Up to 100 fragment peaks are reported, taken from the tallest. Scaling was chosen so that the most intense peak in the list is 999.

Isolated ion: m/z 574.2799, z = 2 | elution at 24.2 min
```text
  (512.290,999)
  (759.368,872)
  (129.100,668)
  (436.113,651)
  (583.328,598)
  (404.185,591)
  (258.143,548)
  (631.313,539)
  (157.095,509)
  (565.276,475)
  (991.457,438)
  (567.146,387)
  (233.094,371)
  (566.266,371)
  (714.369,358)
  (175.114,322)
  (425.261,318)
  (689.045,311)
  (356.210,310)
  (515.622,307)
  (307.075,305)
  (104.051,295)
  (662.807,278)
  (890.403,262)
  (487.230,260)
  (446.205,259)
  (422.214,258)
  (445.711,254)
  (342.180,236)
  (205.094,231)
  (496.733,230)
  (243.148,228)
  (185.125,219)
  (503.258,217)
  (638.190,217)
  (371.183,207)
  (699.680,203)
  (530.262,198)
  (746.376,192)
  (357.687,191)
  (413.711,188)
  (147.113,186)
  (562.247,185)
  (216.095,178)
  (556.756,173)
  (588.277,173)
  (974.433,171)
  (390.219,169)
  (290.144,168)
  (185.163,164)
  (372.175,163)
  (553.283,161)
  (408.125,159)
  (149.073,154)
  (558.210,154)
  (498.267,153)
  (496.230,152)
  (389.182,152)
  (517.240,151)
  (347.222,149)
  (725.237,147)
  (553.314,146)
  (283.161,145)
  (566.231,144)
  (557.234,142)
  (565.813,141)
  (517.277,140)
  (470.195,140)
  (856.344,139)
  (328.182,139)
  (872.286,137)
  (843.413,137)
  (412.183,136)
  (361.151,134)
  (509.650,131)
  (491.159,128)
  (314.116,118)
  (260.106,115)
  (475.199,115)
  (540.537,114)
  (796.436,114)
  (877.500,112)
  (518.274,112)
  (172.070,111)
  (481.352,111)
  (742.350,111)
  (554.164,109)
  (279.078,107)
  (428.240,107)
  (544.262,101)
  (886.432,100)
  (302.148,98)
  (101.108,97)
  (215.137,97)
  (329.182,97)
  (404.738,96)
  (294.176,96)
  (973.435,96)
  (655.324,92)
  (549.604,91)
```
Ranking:
1. [Carbamyl]-LTMQNLNDR 80%
2. [Carbamyl]-ITMQNLNDR 10%
Leucine and isoleucine cannot be told apart here.
Neutral mass: 1146.545 Da
Identified fragments under the best match: 759.368 -> y_6, 129.100 -> a_1, 404.185 -> y_3, 258.143 -> b_2, 631.313 -> y_5, 157.095 -> b_1, 565.276 -> precursor-18^2+, 991.457 -> y_8, 104.051 -> immonium M, 890.403 -> y_7, 487.230 -> y_8-18^2+, 445.711 -> y_7^2+, 371.183 -> y_6-18^2+, 974.433 -> y_8-17, 290.144 -> y_2, 496.230 -> y_8^2+, 389.182 -> b_3, 517.240 -> b_4, 361.151 -> int. TMQ, 742.350 -> y_6-17, 973.435 -> b_8

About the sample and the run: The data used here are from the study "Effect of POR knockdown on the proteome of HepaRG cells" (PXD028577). Sample from Homo sapiens. Conditions of this sample: strain: HepaRG; material: differentiated HepaRG cells. Proteins were proteolysed with trypsin. Acquired on 6550 iFunnel Q-TOF LC/MS.